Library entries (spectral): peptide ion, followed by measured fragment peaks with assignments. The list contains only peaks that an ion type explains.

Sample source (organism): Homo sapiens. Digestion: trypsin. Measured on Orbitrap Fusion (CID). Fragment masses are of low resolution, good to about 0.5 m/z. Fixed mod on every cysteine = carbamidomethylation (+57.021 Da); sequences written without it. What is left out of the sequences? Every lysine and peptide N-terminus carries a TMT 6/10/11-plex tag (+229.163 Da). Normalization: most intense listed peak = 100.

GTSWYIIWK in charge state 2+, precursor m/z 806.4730
376.24 / 43 y1+; 475.19 / 19 b3+; 562.28 / 94 y2+; 661.20 / 28 b4+; 675.44 / 79 y3+; 788.48 / 63 y4+; 789.57 / 20 y4+ M+1; 797.41 / 56 parent-H2O++;
824.26 / 59 b5+; 825.28 / 20 b5+ M+1; 909.40 / 17 a6+; 937.40 / 88 b6+; 951.44 / 43 y5+; 1050.49 / 100 b7+; 1137.58 / 17 y6+; 1224.68 / 28 y7+;
1236.67 / 29 b8+
Reliability: 0.99

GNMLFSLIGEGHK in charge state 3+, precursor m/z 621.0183
257.09 / 22 y2++; 285.68 / 18 y3++; 376.23 / 94 y1+; 378.62 / 49 y5++; 396.64 / 20 b5++; 431.23 / 50 b6-H2O++; 435.22 / 28 y6++; 440.40 / 26 b6++;
487.73 / 45 y11+++ or b7-H2O++; 513.26 / 35 y2+; 532.21 / 18 b3+; 570.25 / 52 y3+; 615.05 / 93 parent-H2O+++; 645.37 / 34 b4+; 699.31 / 26 y4+; 743.39 / 21 b12++;
756.36 / 100 y5+; 757.29 / 20 y5+ M+1; 861.37 / 39 b6-H2O+; 879.39 / 39 b6+; 992.44 / 56 b7+; 993.40 / 24 b7+ M+1; 1348.69 / 22 b11+
Reliability: 0.99

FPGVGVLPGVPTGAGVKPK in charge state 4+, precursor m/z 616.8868
393.81 / 28 b6++; 438.46 / 11 y9+++; 450.32 / 49 b7++; 473.30 / 2 y2+; 493.99 / 4 y5++; 522.86 / 88 y12+++; 527.31 / 5 b9++; 560.47 / 10 y13+++;
577.01 / 46 b10++; 657.05 / 100 y9++; 687.29 / 7 b5+; 688.34 / 4 b5+ M+1; 706.47 / 3 y10++; 735.13 / 7 y11++; 774.58 / 3 y12-H2O++; 783.37 / 80 y12++;
786.44 / 22 b6+; 787.46 / 9 b6+ M+1; 840.15 / 5 y13++; 899.47 / 26 b7+; 900.45 / 12 b7+ M+1; 1152.59 / 3 b10+; 1153.64 / 1 b10+ M+1
Reliability: 0.99

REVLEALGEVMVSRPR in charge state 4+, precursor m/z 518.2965
422.77 / 100 y7++; 428.68 / 40 b5++; 464.20 / 26 b6++; 513.86 / 35 parent-H2O++++; 520.79 / 15 b7++; 549.33 / 30 b8++; 572.48 / 38 y10++; 600.12 / 44 b14+++;
607.88 / 57 y11++; 632.41 / 17 b15+++; 663.45 / 78 b10++; 672.40 / 24 y12++; 728.81 / 59 y13++ or b11++; 745.28 / 9 y6+
Reliability: 0.99